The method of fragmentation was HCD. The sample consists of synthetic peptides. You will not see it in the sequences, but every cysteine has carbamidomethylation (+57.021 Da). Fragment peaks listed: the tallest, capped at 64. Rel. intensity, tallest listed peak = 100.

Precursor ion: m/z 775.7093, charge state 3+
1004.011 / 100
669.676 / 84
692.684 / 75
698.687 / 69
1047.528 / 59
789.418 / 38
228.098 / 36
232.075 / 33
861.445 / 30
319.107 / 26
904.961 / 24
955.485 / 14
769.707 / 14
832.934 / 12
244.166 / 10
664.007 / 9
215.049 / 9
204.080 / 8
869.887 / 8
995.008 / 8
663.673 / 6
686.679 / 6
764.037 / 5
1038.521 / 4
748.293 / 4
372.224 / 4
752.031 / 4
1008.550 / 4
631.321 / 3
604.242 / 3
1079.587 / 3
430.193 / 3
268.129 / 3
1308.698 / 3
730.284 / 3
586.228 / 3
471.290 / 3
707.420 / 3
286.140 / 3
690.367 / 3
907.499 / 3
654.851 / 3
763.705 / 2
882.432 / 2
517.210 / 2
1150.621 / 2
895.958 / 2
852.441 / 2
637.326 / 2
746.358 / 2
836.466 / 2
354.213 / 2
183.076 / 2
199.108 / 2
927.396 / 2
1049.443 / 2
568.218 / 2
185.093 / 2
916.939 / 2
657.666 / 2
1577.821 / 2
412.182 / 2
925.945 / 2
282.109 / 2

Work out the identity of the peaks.
y2 (244.166); y3 (372.224); y4 (471.290); y6 (707.420); y6^2 (354.213); y7 (836.466); y8 (907.499); y9 (1008.550); y10 (1079.587); y11 (1150.621); y13 (1308.698); y13^2 (654.851); y14^2 (690.367); y16 (1577.821); y16^2 (789.418); y17^2 (832.934); y18^2 (861.445); y19^2 (904.961); y20^2 (955.485); y21^2 (1004.011); y21^3 (669.676); y22^2 (1047.528); y22^3 (698.687); y23^3 (752.031); b2 (232.075); b3 (319.107); b5 (517.210); b6 (604.242); b8 (748.293); y18-H2O^2 (852.441); y19-H2O^2 (895.958); y21-H2O^2 (995.008); y22-H2O^2 (1038.521); b6-H2O (586.228); b8-H2O (730.284); a2 (204.080); precursor-H2O^3 (769.707); int SP (185.093); int PT (199.108); int SPT-H2O (268.129); int SPT (286.140); int PTSGS (430.193)

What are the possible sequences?
ACSPTSGSPTAGTAATAEHVVQPK (firm)